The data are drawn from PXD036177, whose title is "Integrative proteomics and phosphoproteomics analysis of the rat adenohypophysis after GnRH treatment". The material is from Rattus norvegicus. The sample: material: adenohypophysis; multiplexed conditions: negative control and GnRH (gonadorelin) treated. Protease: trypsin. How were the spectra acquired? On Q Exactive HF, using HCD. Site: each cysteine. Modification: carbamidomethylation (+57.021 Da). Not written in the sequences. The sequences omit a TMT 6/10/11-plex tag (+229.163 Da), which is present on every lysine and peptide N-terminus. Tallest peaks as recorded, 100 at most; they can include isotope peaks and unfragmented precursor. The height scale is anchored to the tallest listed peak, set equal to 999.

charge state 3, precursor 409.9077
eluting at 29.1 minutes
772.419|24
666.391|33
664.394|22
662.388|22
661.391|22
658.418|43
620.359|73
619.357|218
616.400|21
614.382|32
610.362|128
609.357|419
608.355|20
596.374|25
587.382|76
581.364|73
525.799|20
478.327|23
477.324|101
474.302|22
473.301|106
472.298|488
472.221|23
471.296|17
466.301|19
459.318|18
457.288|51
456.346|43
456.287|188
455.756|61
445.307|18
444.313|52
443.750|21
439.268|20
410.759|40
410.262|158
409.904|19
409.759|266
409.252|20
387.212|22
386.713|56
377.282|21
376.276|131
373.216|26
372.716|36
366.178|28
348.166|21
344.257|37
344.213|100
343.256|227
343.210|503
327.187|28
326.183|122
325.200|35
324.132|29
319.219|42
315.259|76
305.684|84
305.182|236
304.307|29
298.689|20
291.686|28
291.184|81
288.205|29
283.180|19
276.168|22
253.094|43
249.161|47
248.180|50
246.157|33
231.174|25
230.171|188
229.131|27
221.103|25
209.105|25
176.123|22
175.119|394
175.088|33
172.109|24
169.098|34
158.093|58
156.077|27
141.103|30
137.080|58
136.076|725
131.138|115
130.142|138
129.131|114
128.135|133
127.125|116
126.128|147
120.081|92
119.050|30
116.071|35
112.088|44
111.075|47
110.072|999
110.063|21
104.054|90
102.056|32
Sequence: LEHYLPAR
Probability correct: 99%
Mods: only the fixed ones
Formula: C54[13C]4H91N14[15N]O14
Bond coverage: 7 of 7
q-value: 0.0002
Protein match: Tyrosine-protein phosphatase non-receptor type 13 (Ptpn13, G3V9S3)
Measured neutral mass: 1226.701 Da
Order taken from the database: none
Assigned peaks:
175.119 y1
246.157 y2
343.210 y3
172.109 y3++
619.357 y5
343.256 b1
472.298 b2
609.357 b3
305.182 b3++
772.419 b4
386.713 b4++
158.093 y1-NH3
229.131 y2-NH3
325.200 y3-H2O
326.183 y3-NH3
439.268 y4-NH3
315.259 a1
581.364 a3
409.904 precursor+++
141.103 internal PA-CO
169.098 internal PA
102.056 imm. E
110.072 imm. H
112.088 imm. R-NH3
136.076 imm. Y
230.171 cleaved tag
126.128 reporter
127.125 reporter
128.135 reporter
129.131 reporter
130.142 reporter
131.138 reporter
111.075 imm. H iso1
137.080 imm. Y iso1
176.123 y1 iso1
231.174 cleaved tag iso1
305.684 b3++ iso1
327.187 y3-NH3 iso1
344.213 y3 iso1
344.257 b1 iso1
387.212 b4++ iso1
473.301 b2 iso1
474.302 b2 iso2
610.362 b3 iso1
620.359 y5 iso1